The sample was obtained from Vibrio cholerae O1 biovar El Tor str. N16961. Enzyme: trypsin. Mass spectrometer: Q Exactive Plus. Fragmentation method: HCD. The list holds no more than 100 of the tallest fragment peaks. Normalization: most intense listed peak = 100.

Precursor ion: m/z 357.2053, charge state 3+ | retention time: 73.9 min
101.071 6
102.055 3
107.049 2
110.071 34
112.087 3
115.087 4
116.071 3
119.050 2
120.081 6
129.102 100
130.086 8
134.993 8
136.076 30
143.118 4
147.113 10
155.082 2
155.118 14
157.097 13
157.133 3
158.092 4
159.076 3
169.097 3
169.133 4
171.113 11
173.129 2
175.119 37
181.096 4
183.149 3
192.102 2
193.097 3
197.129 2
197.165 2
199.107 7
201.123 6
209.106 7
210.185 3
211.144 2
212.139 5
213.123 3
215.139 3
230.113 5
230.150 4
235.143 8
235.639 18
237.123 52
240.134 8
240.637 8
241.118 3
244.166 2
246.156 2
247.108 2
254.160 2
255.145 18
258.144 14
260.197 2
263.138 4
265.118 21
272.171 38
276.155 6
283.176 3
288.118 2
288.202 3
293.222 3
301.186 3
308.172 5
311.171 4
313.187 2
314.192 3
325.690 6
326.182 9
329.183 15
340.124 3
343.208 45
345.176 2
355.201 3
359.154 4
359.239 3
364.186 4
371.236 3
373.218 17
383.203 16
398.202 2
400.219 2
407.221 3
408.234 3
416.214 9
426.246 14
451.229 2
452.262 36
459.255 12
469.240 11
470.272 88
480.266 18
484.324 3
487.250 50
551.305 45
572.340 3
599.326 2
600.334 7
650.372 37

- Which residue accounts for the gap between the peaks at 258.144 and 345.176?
  The spacing comes out at 87.032. That corresponds to serine (S), residue mass 87.032.

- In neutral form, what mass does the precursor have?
  M = (m/z − 1.00728) × 3 = 1068.594 Da.

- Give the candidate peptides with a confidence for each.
  KESAALPTPR
Assignment confidence: secure

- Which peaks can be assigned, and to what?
  - 470.272: y4
- 487.250: b5
- 272.171: y2
- 175.119: y1
- 452.262: y4-H2O
- 235.639: y4++
- 255.145: y2-NH3
- 373.218: y3
- 258.144: b2
- 459.255: a5
- 469.240: b5-H2O
- 416.214: b4
- 240.134: b2-H2O
- 600.334: b6
- 230.113: int(SAA)
- 158.092: y1-NH3
- 359.154: int(ESAA)
- 230.150: a2
- 572.340: a6
- 102.055: imm E
- 241.118: b2-NH3
- 283.176: y5-H2O++
- 112.087: imm R-NH3
- 288.118: int(ESA)
- 345.176: b3
- 254.160: y2-H2O
- 398.202: b4-H2O

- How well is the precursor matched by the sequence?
  Compared with the calculated m/z (357.2049), the error amounts to +1.2 ppm.